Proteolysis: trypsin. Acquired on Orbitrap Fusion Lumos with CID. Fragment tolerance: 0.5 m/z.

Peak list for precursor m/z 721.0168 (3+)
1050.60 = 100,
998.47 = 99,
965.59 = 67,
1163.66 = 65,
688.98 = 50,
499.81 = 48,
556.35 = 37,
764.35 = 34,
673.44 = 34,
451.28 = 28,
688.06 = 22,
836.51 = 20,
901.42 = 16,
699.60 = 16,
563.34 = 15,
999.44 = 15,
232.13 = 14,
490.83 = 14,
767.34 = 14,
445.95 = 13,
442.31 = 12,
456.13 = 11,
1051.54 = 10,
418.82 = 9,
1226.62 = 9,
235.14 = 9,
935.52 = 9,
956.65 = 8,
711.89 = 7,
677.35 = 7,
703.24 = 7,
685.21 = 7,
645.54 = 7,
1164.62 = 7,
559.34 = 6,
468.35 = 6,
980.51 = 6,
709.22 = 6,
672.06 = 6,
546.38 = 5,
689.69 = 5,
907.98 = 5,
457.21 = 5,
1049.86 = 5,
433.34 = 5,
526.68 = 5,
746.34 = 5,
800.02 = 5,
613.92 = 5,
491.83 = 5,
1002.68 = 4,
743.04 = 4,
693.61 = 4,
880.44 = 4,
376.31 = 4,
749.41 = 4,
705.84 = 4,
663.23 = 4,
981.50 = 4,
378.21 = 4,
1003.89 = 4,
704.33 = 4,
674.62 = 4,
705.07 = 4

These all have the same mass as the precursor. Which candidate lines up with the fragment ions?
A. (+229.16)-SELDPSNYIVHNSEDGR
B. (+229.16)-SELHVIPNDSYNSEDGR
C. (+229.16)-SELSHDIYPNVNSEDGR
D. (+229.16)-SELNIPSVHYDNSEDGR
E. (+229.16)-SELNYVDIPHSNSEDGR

E, (+229.16)-SELNYVDIPHSNSEDGR. For the b and y ions, the match counts are 11 for A, 9 for B, 11 for C, 13 for D and 24 for E.

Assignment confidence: secure, 99%
Fragment matches: 232.13 [y2], 563.34 [y5], 677.35 [y6], 764.35 [y7], 901.42 [y8], 451.28 [y8++], 998.47 [y9], 499.81 [y9++], 556.35 [y10++], 1226.62 [y11], 613.92 [y11++], 559.34 [b3], 673.44 [b4], 836.51 [b5], 418.82 [b5++], 935.52 [b6], 1050.60 [b7], 1163.66 [b8], 699.60 [b10++], 743.04 [b11++], 800.02 [b12++], 907.98 [b14++], 965.59 [b15++], 746.34 [y7-H2O], 442.31 [y8-H2O++], 980.51 [y9-H2O], 490.83 [y9-H2O++], 674.62 [b4 iso1], 981.50 [y9-H2O iso1], 999.44 [y9 iso1], 1051.54 [b7 iso1], 1164.62 [b8 iso1]